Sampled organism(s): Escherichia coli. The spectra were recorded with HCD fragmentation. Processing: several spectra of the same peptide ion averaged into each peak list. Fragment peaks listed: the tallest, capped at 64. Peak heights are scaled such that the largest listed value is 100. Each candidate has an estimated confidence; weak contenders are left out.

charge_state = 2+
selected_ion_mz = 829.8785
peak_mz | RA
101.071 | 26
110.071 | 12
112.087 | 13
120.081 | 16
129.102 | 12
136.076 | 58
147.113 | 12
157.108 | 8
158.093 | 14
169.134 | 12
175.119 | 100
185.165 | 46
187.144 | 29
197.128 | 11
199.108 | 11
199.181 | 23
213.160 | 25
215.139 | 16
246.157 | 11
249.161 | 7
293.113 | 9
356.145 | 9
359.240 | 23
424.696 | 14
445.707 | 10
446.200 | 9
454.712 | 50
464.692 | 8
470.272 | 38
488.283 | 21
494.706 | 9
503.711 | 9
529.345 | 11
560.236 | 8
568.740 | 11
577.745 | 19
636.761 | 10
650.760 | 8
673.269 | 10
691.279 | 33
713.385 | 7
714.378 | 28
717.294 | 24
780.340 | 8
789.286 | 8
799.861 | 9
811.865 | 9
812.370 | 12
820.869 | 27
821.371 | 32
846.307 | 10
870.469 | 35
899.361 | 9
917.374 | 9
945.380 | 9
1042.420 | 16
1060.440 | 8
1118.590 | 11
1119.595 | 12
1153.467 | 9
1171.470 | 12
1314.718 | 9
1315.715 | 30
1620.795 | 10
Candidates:
#1 VLYEMDGVPEELAR, carrying a potassium ion in place of a proton (+37.956 Da) at an undetermined site - firm, 99%
Source protein: Large ribosomal subunit protein uL16 (rplP, P0ADY7) | Location: 101-114
Explained peaks:
- 112.09: imm R-17
- 136.08: imm Y
- 157.11: y1-18
- 158.09: y1-17
- 169.13: int. VP-28
- 175.12: y1
- 185.17: a2
- 197.13: int. VP
- 213.16: b2
- 246.16: y2
- 356.15: int. PEE
- 359.24: y3
- 470.27: y4-18
- 488.28: y4
- 714.38: y6
- 780.34: y13^2+
- 789.29: b6
- 820.87: prec-18^2+
- 821.37: prec-17^2+
- 846.31: b7
- 870.47: y8
- 917.37: a8
- 945.38: b8
- 1153.47: b10-18
- 1171.47: b10